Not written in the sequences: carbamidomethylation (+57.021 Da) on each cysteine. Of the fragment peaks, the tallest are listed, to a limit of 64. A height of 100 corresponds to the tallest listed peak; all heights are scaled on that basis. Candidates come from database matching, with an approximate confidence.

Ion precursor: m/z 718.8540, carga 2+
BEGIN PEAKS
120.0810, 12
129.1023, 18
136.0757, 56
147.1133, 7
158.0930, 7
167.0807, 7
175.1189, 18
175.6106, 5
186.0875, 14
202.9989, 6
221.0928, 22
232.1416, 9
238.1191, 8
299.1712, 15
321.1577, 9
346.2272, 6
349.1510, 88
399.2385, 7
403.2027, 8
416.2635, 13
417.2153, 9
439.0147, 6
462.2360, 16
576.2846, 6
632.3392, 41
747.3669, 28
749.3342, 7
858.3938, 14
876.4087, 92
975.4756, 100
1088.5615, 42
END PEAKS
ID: YGQLVEDSEALGR
How sure: firm, 99%
Runners-up: nothing close
Mods: none; Elemental formula: C61H97N17O23; Backbone bonds with an ion: 9 of 12; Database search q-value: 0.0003; Measured neutral mass: 1435.693 Da; Order not fixed by the main ion series: Y1-G2, S8-E9, A10-L11
Ion assignments:
BEGIN PEAKS
120.0810, 12 (?)
129.1023, 18 (?)
136.0757, 56 (imm. Y)
147.1133, 7 (?)
158.0930, 7 (y1-NH3)
167.0807, 7 (?)
175.1189, 18 (y1)
175.6106, 5 (?)
186.0875, 14 (GQ internal)
202.9989, 6 (?)
221.0928, 22 (b2)
232.1416, 9 (y2)
238.1191, 8 (?)
299.1712, 15 (GQL internal)
321.1577, 9 (a3)
346.2272, 6 (?)
349.1510, 88 (b3)
399.2385, 7 (y4-NH3)
403.2027, 8 (?)
416.2635, 13 (y4)
417.2153, 9 (?)
439.0147, 6 (?)
462.2360, 16 (b4)
576.2846, 6 (?)
632.3392, 41 (y6)
747.3669, 28 (y7)
749.3342, 7 (?)
858.3938, 14 (y8-H2O)
876.4087, 92 (y8)
975.4756, 100 (y9)
1088.5615, 42 (y10)
END PEAKS

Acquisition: The protease here was trypsin. Data were collected on Q Exactive HF.